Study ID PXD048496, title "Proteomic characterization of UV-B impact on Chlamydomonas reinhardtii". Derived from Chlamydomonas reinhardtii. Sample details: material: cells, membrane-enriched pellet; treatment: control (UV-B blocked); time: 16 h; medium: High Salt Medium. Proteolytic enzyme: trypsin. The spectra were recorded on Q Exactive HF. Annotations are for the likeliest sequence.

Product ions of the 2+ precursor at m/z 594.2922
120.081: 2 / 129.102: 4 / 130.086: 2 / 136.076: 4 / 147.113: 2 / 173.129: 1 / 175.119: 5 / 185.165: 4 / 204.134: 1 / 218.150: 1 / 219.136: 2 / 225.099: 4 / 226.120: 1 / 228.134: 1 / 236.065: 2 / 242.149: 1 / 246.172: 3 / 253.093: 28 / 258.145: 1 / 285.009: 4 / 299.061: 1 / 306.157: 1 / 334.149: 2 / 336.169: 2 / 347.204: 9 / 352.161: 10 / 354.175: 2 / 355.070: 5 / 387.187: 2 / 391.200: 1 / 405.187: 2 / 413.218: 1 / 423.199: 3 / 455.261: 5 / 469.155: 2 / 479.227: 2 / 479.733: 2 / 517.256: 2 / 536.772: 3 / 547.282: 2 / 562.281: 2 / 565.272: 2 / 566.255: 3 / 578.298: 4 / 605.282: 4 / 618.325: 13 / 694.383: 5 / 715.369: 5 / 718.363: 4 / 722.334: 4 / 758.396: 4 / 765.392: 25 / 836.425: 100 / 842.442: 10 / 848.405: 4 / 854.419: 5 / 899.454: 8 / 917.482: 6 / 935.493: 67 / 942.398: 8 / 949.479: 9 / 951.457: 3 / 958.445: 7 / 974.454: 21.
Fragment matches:
175.12: y1
347.20: y3
618.33: y6
765.39: y7
836.43: y8
935.49: y9
253.09: b2
352.16: b3
423.20: b4
917.48: y9-H2O
334.15: b3-H2O
405.19: b4-H2O
225.10: a2
387.19: int VDAT
120.08: immonium F
Assignment: DHVAFGVDATR
Confidence: firm
Theoretical neutral mass: 1186.5731 Da; Precursor mass error: -2.7 ppm; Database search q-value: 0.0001; Precursor neutral mass: 1186.570 Da; Order not fixed by the main ion series: D1-H2, G6-D8, A9-T10